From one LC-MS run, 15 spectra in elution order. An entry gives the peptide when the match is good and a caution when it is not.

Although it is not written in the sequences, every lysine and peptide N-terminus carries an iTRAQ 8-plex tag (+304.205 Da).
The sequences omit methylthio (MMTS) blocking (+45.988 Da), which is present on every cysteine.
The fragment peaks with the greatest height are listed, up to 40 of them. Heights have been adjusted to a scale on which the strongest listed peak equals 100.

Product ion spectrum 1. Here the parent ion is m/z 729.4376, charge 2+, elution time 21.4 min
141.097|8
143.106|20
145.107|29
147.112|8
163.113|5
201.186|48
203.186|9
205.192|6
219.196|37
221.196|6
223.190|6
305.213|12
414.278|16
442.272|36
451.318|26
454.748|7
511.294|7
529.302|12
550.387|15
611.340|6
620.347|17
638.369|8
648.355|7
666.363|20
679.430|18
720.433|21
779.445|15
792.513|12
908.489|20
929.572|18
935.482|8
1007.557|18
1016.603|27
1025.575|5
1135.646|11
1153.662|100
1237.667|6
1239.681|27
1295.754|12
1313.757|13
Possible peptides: {"HSHIEVK": 0.99}
Modifications: only the fixed ones; Observed mass: 1456.861 Da
Matched peaks: y1 451.32, y2 550.39, y3 679.43, y4 792.51, y5 929.57, y6 1016.60, b1 442.27, b2 529.30, b3 666.36, b4 779.45, b5 908.49, b5^2+ 454.75, b6 1007.56, b2-H2O 511.29, b3-H2O 648.36, a1 414.28, a3 638.37, precursor-H2O^2+ 720.43, cleaved tag 305.21

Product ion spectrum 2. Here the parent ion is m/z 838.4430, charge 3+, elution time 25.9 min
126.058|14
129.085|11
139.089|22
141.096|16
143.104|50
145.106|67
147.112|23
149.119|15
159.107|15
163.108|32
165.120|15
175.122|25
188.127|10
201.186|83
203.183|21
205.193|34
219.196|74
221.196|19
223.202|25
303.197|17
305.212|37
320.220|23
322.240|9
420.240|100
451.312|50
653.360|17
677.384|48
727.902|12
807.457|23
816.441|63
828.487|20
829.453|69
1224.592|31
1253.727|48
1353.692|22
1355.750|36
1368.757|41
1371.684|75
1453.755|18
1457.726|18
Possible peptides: unassigned
Observed mass: 2512.307 Da

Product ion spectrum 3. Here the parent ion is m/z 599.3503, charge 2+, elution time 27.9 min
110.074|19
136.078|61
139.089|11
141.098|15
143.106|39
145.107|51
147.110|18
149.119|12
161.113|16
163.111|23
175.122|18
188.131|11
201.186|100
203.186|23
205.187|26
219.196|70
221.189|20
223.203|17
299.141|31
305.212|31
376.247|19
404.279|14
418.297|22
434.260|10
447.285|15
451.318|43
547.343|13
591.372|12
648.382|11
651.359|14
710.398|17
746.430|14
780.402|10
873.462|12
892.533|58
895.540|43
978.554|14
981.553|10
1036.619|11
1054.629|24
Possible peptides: {"LEHPLER": 0.40}
Observed mass: 1196.686 Da
Matched peaks: y1 175.12, y5 651.36, y6 780.40, b1 418.30, b2 547.34, immonium H 110.07, cleaved tag 305.21

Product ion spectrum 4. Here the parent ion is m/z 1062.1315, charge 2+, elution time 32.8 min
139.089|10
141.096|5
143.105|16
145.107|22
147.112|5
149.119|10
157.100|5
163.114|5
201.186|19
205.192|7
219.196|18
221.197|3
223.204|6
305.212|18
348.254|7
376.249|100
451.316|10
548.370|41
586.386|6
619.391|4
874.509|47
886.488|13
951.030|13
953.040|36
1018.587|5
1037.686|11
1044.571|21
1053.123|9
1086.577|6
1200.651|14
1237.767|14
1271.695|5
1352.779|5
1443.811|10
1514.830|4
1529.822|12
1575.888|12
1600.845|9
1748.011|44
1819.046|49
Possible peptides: {"APLGQDAEGKPK": 0.99}
Modifications: only the fixed ones; Observed mass: 2122.248 Da
Matched peaks: y1 451.32, y2 548.37, y4 1037.69, y6 1237.77, y6^2+ 619.39, y7 1352.78, y11 1748.01, y11^2+ 874.51, b1 376.25, b3 586.39, b6 886.49, b8 1086.58, b10 1575.89, a1 348.25, precursor-H2O^2+ 1053.12, cleaved tag 305.21

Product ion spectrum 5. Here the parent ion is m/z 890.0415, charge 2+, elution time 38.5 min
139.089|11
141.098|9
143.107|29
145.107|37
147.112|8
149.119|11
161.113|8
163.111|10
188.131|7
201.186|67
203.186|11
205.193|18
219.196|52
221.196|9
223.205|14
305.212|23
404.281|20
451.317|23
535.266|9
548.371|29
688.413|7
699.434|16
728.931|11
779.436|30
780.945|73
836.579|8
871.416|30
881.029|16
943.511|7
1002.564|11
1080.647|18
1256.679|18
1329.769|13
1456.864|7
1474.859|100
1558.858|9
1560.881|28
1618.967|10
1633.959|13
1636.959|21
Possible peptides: {"VKEDFTK": 0.90}
Modifications: only the fixed ones; Observed mass: 1778.068 Da
Matched peaks: y1 451.32, y3 699.43, y5 943.51, y6^2+ 688.41, b1 404.28, b2 836.58, b4 1080.65, precursor-H2O^2+ 881.03, cleaved tag 305.21

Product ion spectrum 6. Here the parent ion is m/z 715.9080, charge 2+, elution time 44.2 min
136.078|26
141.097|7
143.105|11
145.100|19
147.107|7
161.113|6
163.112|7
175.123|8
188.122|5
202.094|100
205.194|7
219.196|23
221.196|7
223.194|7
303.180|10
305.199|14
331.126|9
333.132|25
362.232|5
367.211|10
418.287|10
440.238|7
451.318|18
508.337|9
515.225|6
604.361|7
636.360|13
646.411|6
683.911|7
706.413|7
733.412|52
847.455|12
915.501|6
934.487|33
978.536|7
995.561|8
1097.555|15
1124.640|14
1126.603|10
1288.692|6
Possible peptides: no confident match
Observed mass: 1429.801 Da

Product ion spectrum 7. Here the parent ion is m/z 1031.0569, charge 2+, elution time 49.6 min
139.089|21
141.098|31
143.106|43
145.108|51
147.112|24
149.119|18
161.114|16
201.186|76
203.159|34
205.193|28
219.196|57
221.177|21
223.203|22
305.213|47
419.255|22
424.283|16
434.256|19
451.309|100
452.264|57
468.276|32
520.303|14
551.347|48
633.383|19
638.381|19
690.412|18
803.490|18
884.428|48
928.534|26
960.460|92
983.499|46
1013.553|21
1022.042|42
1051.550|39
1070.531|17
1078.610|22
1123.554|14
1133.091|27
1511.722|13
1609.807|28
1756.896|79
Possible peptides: {"FSSEEVSAQNQVK": 0.85}
Modifications: only the fixed ones; Observed mass: 2060.099 Da
Matched peaks: y7 1078.61, y12 1609.81, b5 884.43, b6 983.50, b7 1070.53, b11 1511.72, b8-H2O 1123.55, a1 424.28, precursor-H2O^2+ 1022.04, cleaved tag 305.21

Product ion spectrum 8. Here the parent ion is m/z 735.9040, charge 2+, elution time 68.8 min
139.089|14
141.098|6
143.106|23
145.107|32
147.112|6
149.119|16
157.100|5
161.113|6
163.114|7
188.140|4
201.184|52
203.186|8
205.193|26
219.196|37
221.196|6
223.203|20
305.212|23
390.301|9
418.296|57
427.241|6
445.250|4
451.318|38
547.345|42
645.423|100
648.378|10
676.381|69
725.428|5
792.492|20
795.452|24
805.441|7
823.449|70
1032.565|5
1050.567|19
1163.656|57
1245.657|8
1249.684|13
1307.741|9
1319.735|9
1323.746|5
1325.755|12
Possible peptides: no confident match
Observed mass: 1469.793 Da

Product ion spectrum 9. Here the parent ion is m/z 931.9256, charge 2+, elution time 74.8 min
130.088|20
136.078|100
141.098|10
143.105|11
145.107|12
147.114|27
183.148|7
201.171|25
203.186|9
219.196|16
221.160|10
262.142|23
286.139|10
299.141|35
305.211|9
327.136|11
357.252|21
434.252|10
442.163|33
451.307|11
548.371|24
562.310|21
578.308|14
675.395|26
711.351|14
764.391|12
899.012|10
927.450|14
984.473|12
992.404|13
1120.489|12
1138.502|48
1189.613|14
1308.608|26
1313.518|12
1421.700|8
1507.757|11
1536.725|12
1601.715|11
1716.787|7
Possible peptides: no reliable match
Observed mass: 1861.837 Da

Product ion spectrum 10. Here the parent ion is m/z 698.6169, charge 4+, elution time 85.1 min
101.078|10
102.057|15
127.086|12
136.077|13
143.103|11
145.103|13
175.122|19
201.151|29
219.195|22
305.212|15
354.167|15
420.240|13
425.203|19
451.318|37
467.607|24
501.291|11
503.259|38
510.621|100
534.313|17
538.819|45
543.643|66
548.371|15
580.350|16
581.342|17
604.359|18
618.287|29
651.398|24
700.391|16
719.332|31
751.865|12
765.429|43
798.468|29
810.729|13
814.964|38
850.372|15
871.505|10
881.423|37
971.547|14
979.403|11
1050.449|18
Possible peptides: {"DHSKPVQEVIAEMTDGGVDR": 0.99}
Modifications: only the fixed ones; Observed mass: 2790.438 Da
Matched peaks: y1 175.12, y5 503.26, y6 618.29, y7 719.33, y8 850.37, y9 979.40, y10 1050.45, b1 420.24, b4^2+ 538.82, b7^3+ 467.61, b8^2+ 765.43, b8^3+ 510.62, b9^2+ 814.96, b9^3+ 543.64, b10^2+ 871.51, b10^3+ 581.34, b12^2+ 971.55, cleaved tag 305.21

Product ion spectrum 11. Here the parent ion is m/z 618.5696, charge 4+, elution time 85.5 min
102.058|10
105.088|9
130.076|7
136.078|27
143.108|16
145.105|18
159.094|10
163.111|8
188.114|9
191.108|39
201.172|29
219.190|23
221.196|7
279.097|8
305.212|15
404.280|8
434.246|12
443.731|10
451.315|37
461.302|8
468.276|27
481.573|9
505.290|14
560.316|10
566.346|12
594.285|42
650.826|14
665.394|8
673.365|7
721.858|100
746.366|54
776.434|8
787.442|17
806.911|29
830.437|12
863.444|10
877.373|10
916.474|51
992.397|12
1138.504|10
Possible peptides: {"YYDLGLPYRDETDDK": 0.99}
Modifications: only the fixed ones; Observed mass: 2470.249 Da
Matched peaks: y1 451.32, y2 566.35, y9^2+ 721.86, y9^3+ 481.57, y11^2+ 806.91, y12^2+ 863.44, b1 468.28, b3 746.37, b5 916.47, internal YD 279.10, immonium Y 136.08, cleaved tag 305.21

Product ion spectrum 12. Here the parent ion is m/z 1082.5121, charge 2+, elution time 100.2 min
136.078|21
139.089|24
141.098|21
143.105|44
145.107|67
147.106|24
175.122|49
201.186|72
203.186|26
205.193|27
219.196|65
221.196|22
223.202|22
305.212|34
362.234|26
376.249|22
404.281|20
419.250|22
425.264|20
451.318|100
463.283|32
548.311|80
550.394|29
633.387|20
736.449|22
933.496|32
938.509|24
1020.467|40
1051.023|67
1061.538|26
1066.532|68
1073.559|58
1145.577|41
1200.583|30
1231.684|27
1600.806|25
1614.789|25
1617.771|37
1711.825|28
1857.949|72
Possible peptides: unidentified
Observed mass: 2163.010 Da

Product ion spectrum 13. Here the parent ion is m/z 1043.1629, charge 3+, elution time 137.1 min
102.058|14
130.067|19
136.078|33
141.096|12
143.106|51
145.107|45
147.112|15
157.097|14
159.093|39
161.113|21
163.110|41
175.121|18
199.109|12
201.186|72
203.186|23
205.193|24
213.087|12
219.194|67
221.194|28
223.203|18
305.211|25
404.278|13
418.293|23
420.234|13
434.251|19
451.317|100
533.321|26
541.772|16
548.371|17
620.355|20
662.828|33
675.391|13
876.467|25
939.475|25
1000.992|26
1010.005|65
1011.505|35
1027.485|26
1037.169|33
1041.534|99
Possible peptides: none found
Observed mass: 3126.467 Da

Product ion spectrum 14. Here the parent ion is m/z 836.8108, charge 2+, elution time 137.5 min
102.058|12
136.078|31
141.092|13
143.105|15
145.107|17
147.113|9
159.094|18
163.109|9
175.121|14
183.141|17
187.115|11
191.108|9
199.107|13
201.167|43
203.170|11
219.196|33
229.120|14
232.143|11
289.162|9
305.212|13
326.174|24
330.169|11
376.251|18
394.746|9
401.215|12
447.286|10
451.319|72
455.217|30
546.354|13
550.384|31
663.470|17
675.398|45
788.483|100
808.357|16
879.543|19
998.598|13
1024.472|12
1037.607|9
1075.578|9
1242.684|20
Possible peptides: unidentified
Observed mass: 1671.607 Da

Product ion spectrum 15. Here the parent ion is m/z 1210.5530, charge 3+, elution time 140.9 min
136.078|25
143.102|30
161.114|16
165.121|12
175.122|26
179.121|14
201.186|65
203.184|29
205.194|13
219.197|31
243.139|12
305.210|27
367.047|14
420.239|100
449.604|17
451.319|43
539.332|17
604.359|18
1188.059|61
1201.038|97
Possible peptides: unknown
Observed mass: 3628.637 Da

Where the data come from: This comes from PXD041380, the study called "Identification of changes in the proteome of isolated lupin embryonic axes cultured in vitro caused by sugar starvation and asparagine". Species in the dataset: Lupinus albus and Lupinus mutabilis. The study asks how sugar starvation and asparagine feeding change the proteome of lupin embryonic axes, with a focus on lipid breakdown, peroxisomes and autophagy. Embryonic axes of white lupin and Andean lupin were isolated from imbibed seeds and cultured for 96 h in the dark on Heller medium with or without 60 mM sucrose, each with or without 35 mM asparagine. Proteins were compared by multiplexed iTRAQ labelling in three independent experiments. Axes ground in liquid nitrogen, Tris buffer extraction, TCA/acetone precipitation, FASP digestion, iTRAQ 8plex labelling, pooled, high-pH reversed-phase fractionation (25 fractions), LC-MS/MS on Q Exactive. Recorded for this sample: material: embryonic axes; time: 96 h in vitro culture; medium: Heller medium. The protein sample was treated with trypsin for digestion. For these measurements the instrument was Q Exactive.